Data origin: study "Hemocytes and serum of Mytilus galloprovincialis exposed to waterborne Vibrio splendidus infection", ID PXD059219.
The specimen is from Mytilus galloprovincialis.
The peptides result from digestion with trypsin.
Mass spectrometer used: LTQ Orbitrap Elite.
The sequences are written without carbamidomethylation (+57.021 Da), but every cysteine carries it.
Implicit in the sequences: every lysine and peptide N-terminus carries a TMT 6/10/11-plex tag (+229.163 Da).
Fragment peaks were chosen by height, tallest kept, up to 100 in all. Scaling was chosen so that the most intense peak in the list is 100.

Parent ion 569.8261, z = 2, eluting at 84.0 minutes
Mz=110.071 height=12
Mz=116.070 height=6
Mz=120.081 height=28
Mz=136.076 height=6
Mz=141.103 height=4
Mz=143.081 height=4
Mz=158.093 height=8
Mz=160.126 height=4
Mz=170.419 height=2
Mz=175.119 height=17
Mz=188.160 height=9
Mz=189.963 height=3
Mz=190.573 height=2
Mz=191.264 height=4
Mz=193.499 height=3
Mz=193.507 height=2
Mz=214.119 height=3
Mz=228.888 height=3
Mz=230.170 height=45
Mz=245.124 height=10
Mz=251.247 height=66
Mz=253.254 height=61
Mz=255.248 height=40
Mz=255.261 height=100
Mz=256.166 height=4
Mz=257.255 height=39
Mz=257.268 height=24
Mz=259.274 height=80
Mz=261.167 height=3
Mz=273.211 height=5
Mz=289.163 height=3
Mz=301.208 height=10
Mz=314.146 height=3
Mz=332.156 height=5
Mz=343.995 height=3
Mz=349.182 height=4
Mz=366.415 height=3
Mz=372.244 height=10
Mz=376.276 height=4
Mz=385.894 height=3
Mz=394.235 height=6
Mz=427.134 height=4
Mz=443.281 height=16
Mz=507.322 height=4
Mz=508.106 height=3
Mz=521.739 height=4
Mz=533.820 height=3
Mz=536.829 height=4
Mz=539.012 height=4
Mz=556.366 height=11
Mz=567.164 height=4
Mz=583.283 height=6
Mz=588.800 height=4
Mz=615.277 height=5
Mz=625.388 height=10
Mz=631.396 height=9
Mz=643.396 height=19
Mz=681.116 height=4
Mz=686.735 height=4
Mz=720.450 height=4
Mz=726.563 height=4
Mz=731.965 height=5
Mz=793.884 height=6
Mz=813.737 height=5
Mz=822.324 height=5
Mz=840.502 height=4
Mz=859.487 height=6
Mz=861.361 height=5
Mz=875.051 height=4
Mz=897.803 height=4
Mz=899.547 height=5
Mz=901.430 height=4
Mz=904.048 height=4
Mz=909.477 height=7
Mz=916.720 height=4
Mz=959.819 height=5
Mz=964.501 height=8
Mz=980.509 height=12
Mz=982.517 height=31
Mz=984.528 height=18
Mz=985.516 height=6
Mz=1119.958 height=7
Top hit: AAALSFSSR
Probability correct: 0.99
Other contenders: nothing close
Mods: only the fixed ones
Chemical formula: C47[13C]4H84N13[15N]O15
Backbone bonds with an ion: 7 of 8
From protein: VWFA domain-containing protein (MGAL_10B019110, A0A8B6EJR9)
Taxon: Mytilus galloprovincialis
Measured neutral mass: 1137.638 Da
Peak assignments: 120.08 immonium F | 158.09 y1-NH3 | 175.12 y1 | 230.17 tag ion | 245.12 y2-NH3 | 273.21 a1 | 301.21 b1 | 332.16 y3-NH3 | 349.18 y3 | 372.24 b2 | 443.28 b3 | 556.37 b4 | 583.28 y5 | 625.39 b5-H2O | 643.40 b5 | 859.49 b7-H2O